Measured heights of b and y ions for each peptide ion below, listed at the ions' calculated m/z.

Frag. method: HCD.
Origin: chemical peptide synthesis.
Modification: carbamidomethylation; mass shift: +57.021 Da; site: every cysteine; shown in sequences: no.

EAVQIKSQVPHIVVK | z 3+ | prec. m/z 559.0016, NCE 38
147.113:54.7 (y_1)
201.087:56.3 (b_2)
246.181:36.5 (y_2)
298.200:7.1 (y_5++)
300.155:12.8 (b_3)
345.250:24.6 (y_3)
346.726:23.8 (y_6++)
428.214:11.3 (b_4)
442.745:1.9 (b_8++)
458.334:28.6 (y_4)
541.298:8.1 (b_5)
567.853:10.4 (y_10++)
595.393:18.9 (y_5)
609.336:6.7 (b_11++)
624.395:3.1 (y_11++)
692.445:100.0 (y_6)
756.425:7.7 (b_7)
791.514:12.4 (y_7)
884.484:6.3 (b_8)
919.572:2.3 (y_8)
983.552:5.9 (b_9)
1006.604:28.6 (y_9)
1134.699:12.2 (y_10)
1247.783:1.9 (y_11)

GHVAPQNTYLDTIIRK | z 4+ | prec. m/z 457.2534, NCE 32
147.113:30.4 (y_1)
195.088:34.4 (b_2)
208.653:1.1 (y_3++)
231.627:7.3 (b_5++)
249.157:16.5 (y_6+++)
294.156:52.3 (b_3)
295.656:3.2 (b_6++)
303.214:8.8 (y_2)
315.719:9.8 (y_5++)
352.677:2.4 (b_7++)
365.193:100.0 (b_4)
373.232:11.2 (y_6++)
416.298:29.8 (y_3)
429.774:17.3 (y_7++)
462.246:17.2 (b_5)
511.306:24.3 (y_8++)
529.382:13.4 (y_4)
561.830:11.5 (y_9++)
590.305:17.0 (b_6)
618.851:10.7 (y_10++)
630.430:30.0 (y_5)
704.347:6.2 (b_7)
745.457:52.9 (y_6)
858.541:32.6 (y_7)
1021.604:8.5 (y_8)

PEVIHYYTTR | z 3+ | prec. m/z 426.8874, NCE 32
175.119:36.8 (y_1)
227.103:32.1 (b_2)
276.167:7.5 (y_2)
288.661:27.6 (b_5++)
326.171:45.7 (b_3)
377.214:39.8 (y_3)
420.704:86.7 (y_6++)
439.255:22.3 (b_4)
477.246:12.3 (y_7++)
526.780:7.8 (y_8++)
540.278:92.7 (y_4)
576.314:18.9 (b_5)
703.341:100.0 (y_5)
840.400:38.3 (y_6)
953.484:13.6 (y_7)

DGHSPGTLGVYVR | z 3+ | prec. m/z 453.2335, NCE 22
175.119:6.1 (y_1)
219.129:2.8 (y_3++)
268.663:4.2 (y_4++)
274.187:7.4 (y_2)
297.174:3.6 (y_5++)
326.638:4.4 (b_7++)
353.716:9.5 (y_6++)
383.180:6.5 (b_8++)
397.147:6.3 (b_4)
411.691:7.9 (b_9++)
437.251:57.8 (y_3)
461.225:2.8 (b_10++)
536.319:16.7 (y_4)
551.221:3.7 (b_6)
593.341:100.0 (y_5)
652.269:31.2 (b_7)
706.425:7.7 (y_6)
765.353:7.5 (b_8)
822.374:17.3 (b_9)

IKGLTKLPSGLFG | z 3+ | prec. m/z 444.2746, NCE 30
223.108:100.0 (y_2)
242.186:22.8 (b_2)
299.208:6.3 (b_3)
377.763:1.9 (b_7++)
412.292:6.8 (b_4)
426.289:0.9 (b_8++)
469.805:3.1 (b_9++)
498.316:53.3 (b_10++)
513.340:17.9 (b_5)
554.858:35.2 (b_11++)
577.298:1.5 (y_6)
628.392:1.7 (b_12++)
641.434:7.3 (b_6)
754.519:10.6 (b_7)
938.603:1.3 (b_9)
995.625:16.5 (b_10)
1108.709:4.2 (b_11)

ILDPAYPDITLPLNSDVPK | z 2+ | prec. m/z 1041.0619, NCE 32
147.113:3.4 (y_1)
227.175:10.3 (b_2)
244.166:44.2 (y_2)
342.202:32.4 (b_3)
439.255:10.1 (b_4)
458.261:3.0 (y_4)
510.292:31.2 (b_5)
545.293:7.8 (y_5)
659.336:11.5 (y_6)
673.356:54.7 (b_6)
704.888:5.4 (y_13++)
770.408:1.1 (b_7)
772.420:1.8 (y_7)
786.419:8.1 (y_14++)
869.473:91.6 (y_8)
870.464:42.8 (y_16++)
885.435:0.6 (b_8)
982.557:13.1 (y_9)
998.519:1.9 (b_9)
1083.604:21.9 (y_10)
1099.567:0.5 (b_10)
1196.688:10.3 (y_11)
1212.651:0.8 (b_11)
1311.715:5.7 (y_12)
1408.768:100.0 (y_13)
1571.832:6.2 (y_14)
1642.869:1.5 (y_15)
1739.921:2.6 (y_16)

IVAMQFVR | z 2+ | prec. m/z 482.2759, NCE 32
175.119:7.0 (y_1)
213.160:20.1 (b_2)
274.187:1.3 (y_2)
275.161:0.3 (y_4++)
284.197:5.2 (b_3)
340.681:0.9 (y_5++)
421.256:4.3 (y_3)
425.734:0.5 (y_7++)
549.314:10.5 (y_4)
680.355:14.4 (y_5)
690.364:0.2 (b_6)
751.392:100.0 (y_6)
850.460:15.6 (y_7)

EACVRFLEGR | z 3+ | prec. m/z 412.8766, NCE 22
175.119:1.3 (y_1)
181.095:0.5 (y_3++)
201.087:2.0 (b_2)
232.140:14.6 (y_2)
237.637:2.3 (y_4++)
311.171:1.1 (y_5++)
361.183:52.7 (y_3)
389.222:100.0 (y_6++)
438.756:76.5 (y_7++)
474.267:15.4 (y_4)
518.771:71.8 (y_8++)
554.290:11.4 (y_9++)
616.287:0.2 (b_5)
621.336:10.0 (y_5)
763.356:0.3 (b_6)

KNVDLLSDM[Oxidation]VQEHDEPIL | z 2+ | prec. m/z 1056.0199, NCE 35
132.102:8.3 (y_1)
243.145:68.9 (b_2)
245.186:39.3 (y_2)
342.214:62.6 (b_3)
342.239:40.1 (y_3)
457.241:100.0 (b_4)
570.325:87.2 (b_5)
683.409:65.5 (b_6)
723.367:68.8 (y_6)
820.883:34.2 (b_14++)
852.410:17.2 (y_7)
885.468:29.6 (b_8)
980.468:20.6 (y_8)
1032.503:15.8 (b_9)
1388.673:12.8 (b_12)

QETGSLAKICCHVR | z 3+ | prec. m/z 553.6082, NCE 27
175.119:8.4 (y_1)
258.108:12.8 (b_2)
274.187:2.3 (y_2)
411.246:4.7 (y_3)
422.699:4.2 (y_6++)
486.747:13.7 (y_7++)
522.266:40.5 (y_8++)
571.277:11.4 (y_4)
578.808:37.6 (y_9++)
622.324:36.5 (y_10++)
650.834:66.4 (y_11++)
701.358:100.0 (y_12++)
731.308:24.7 (y_5)
765.879:9.1 (y_13++)
844.392:23.6 (y_6)
972.487:4.0 (y_7)

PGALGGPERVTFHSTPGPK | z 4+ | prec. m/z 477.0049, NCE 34
147.113:21.2 (y_1)
155.081:37.6 (b_2)
226.119:35.0 (b_3)
244.166:26.0 (y_2)
301.187:11.0 (y_3)
339.203:7.5 (b_4)
362.193:21.3 (y_7++)
396.224:2.4 (b_5)
398.240:76.0 (y_4)
418.225:6.2 (b_9++)
440.567:10.4 (b_13+++)
453.246:3.8 (b_6)
467.759:12.9 (b_10++)
469.577:3.1 (b_14+++)
484.925:4.1 (y_13+++)
499.287:13.4 (y_5)
503.260:6.6 (b_15+++)
503.932:8.8 (y_14+++)
518.283:16.9 (b_11++)
522.939:20.6 (y_15+++)
554.618:17.2 (b_17+++)
560.634:33.2 (y_16+++)
584.313:18.8 (y_17+++)
586.320:52.7 (y_6)
591.817:10.9 (b_12++)
603.320:20.4 (y_18+++)
660.346:4.4 (b_13++)
723.378:14.4 (y_7)
726.883:13.4 (y_13++)
754.386:5.8 (b_15++)
755.394:23.8 (y_14++)
783.905:100.0 (y_15++)
831.423:3.6 (b_17++)
840.447:16.7 (y_16++)
870.447:5.1 (y_8)
1035.558:3.2 (b_11)

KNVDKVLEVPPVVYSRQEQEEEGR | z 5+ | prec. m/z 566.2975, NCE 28
175.119:7.4 (y_1)
232.140:6.6 (y_2)
310.138:3.8 (y_5++)
342.214:2.5 (b_3)
361.183:7.2 (y_3)
374.889:3.2 (b_10+++)
440.262:1.5 (b_12+++)
457.241:1.9 (b_4)
463.769:3.5 (b_8++)
470.880:2.3 (y_11+++)
490.226:8.6 (y_4)
513.303:57.9 (b_9++)
561.830:46.2 (b_10++)
580.768:3.0 (y_9++)
601.627:3.6 (y_15+++)
610.356:16.3 (b_11++)
619.268:6.9 (y_5)
624.284:30.8 (y_10++)
651.370:2.5 (b_17+++)
659.890:52.4 (b_12++)
705.816:100.0 (y_11++)
709.424:9.7 (b_13++)
748.382:2.3 (y_19+++)
755.350:62.5 (y_12++)
804.884:6.7 (y_13++)
853.411:4.5 (y_14++)
1025.599:7.1 (b_9)

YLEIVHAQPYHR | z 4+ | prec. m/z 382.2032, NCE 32
156.593:3.6 (y_2++)
175.119:40.7 (y_1)
277.155:7.7 (b_2)
286.651:16.2 (y_4++)
303.488:11.5 (y_7+++)
312.178:41.7 (y_2)
336.510:3.6 (y_8+++)
378.208:1.8 (b_6++)
386.198:1.3 (y_6++)
406.197:4.9 (b_3)
413.727:0.5 (b_7++)
454.728:72.9 (y_7++)
475.241:25.3 (y_3)
504.262:15.5 (y_8++)
519.281:0.9 (b_4)
560.804:9.2 (y_9++)
572.294:100.0 (y_4)
607.814:1.2 (b_10++)
625.325:10.3 (y_10++)
700.353:27.7 (y_5)
771.390:64.5 (y_6)
908.449:20.2 (y_7)
1007.517:3.8 (y_8)